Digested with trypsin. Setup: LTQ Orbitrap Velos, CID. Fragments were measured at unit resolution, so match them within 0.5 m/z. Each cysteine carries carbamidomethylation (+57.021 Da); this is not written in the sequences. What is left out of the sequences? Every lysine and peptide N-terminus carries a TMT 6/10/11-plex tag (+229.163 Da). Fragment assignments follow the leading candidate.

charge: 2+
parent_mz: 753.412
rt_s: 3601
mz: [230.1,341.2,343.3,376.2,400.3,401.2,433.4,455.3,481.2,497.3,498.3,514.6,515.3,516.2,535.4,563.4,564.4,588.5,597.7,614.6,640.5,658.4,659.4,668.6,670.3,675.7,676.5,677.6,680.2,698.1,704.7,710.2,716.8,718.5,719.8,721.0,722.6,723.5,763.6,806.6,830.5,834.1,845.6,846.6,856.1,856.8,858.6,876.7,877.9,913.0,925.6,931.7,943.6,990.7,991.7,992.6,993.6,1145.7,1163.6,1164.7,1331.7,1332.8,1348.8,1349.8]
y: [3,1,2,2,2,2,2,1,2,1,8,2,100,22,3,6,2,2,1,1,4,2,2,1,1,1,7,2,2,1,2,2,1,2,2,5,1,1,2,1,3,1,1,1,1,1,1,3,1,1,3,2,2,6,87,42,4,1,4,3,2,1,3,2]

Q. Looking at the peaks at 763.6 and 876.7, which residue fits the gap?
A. Taking the difference yields 113.1, in agreement with leucine or isoleucine (L/I), residue mass 113.1.

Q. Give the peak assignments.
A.
y4: 515.3
y7: 830.5
y8: 943.6
y10: 1163.6
b1: 343.3
b3: 563.4
b4: 676.5
b5: 763.6
b6: 876.7
b7: 991.7
b10: 1331.7
y4-NH3: 498.3
y8-H2O: 925.6
b4-NH3: 659.4
a3: 535.4
y4 isotope: 516.2
b3 isotope: 564.4
b4 isotope: 677.6
b6 isotope: 877.9
b7 isotope: 992.6
y10 isotope: 1164.7
b10 isotope: 1332.8

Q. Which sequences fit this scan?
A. LGYLSLDPNER
Assignment confidence: 99%
Next best: none found

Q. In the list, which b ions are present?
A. b1, b3, b4, b5, b6, b7 and b10.

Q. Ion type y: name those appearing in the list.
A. y4, y7, y8 and y10.

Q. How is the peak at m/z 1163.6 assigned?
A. Peak at m/z 1163.6, assigned y10: the last 10 residues (GYLSLDPNER), charge 1+.

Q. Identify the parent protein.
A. Centrosomal protein CEP104 N-terminal domain-containing protein (PECAL_6P09340, A0A8J2SXI5), residues 94 to 104; it is shared, with other genes numbering 1.